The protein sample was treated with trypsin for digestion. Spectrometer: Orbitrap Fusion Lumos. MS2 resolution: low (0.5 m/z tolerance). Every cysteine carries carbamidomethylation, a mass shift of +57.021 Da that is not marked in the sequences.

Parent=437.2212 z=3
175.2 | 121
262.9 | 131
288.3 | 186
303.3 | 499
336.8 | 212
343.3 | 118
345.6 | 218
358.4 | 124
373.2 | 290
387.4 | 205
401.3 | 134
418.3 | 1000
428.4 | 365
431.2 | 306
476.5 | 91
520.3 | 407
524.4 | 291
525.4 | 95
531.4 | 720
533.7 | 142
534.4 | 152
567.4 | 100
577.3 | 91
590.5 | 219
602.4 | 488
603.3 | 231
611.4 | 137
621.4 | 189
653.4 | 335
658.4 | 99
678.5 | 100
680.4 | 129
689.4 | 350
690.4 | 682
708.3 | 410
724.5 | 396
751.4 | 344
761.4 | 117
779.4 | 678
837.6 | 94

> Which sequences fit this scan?
RSEFTSALDAGR (99%)

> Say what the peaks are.
175.2: y1; 303.3: y3; 373.2: b3; 418.3: y4; 431.2: precursor-H2O+++; 520.3: b4; 531.4: y5; 533.7: y10++; 577.3: y11++; 602.4: y6; 621.4: b5; 689.4: y7; 690.4: b6-H2O; 708.3: b6; 761.4: b7-H2O; 779.4: b7

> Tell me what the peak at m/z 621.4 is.
For m/z 621.4, the assignment is b5: the first 5 residues (RSEFT), charge 1+.

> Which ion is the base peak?
The signal at m/z 418.3 is annotated y4: the last 4 residues (DAGR), charge 1+.

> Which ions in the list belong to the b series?
b3, b4, b5, b6 and b7.